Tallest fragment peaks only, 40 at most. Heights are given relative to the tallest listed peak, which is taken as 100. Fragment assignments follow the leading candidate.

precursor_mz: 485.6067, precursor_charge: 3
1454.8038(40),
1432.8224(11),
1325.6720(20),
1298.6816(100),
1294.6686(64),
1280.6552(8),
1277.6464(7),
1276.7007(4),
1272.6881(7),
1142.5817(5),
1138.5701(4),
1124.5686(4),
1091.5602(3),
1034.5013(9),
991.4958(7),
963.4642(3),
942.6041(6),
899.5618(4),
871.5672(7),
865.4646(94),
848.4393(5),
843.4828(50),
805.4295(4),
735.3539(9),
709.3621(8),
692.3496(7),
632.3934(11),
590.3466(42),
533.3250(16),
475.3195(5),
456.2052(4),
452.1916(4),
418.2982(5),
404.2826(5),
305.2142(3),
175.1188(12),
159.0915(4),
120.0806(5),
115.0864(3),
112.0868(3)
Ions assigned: none made
Peptide call: unidentified

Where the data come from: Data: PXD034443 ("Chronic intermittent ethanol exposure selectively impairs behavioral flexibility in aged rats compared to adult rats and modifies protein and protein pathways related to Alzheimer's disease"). The sample analysed here came from Rattus norvegicus. Experimental condition: material: hippocampus; time: aged (70 weeks old at start); tmt mix: ethanol gavage and water gavage rats; fraction: 11. Protein cleavage by trypsin. The mass spectrometer used for acquisition was Q Exactive HF.